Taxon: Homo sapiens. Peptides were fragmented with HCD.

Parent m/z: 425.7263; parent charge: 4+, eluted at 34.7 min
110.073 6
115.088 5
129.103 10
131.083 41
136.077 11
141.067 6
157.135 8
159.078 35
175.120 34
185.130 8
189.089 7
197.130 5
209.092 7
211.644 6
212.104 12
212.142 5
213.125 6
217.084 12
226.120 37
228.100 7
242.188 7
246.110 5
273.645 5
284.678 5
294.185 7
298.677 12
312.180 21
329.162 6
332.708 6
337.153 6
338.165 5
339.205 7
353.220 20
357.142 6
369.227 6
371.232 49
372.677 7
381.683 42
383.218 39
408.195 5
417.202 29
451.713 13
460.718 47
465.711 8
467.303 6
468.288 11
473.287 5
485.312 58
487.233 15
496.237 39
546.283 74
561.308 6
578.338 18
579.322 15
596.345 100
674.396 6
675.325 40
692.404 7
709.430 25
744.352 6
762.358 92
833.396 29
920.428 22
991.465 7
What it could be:
  KLEPQIASASEYAHR [99%]
Modified residues: none; Molecular formula: C74H118N22O24; Theoretical neutral mass: 1698.8689 Da; Mass error: +4.2 ppm; Explained intensity: 85%; Backbone bonds with an ion: 13 of 14; Protein match: Perilipin-3 (PLIN3, O60664); Residues whose order the peaks leave open: K1-L2
Matched peaks: b5 596.345 | y6 762.358 | y4 546.283 | b3 371.232 | y8^2 460.718 | y6^2 381.683 | internal-AS-CO 131.083 | y5 675.325 | y9^2 496.237 | y3 383.218 | internal-PQ 226.120 | internal-AS 159.078 | y1 175.120 | y7^2 417.202 | y7 833.396 | b6 709.430 | y8 920.428 | y2 312.180 | b3-H2O 353.220 | b5-H2O 578.338 | b5-NH3 579.322 | y9-H2O^2 487.233 | y8-H2O^2 451.713 | b5^2 298.677 | internal-SE 217.084 | immonium Y 136.077 | b4 468.288 | internal-IA 185.130 | internal-IA-CO 157.135 | y9 991.465 | internal-SE-CO 189.089 | b2 242.188 | b6-NH3 692.404 | internal-PQI 339.205 | y6-H2O^2 372.677 | internal-SAS-H2O 228.100 | y5-H2O^2 329.162 | internal-AS-H2O 141.067 | immonium H 110.073 | y6-H2O 744.352 | internal-SAS 246.110 | y7-H2O^2 408.195 | y4^2 273.645 | y5^2 338.165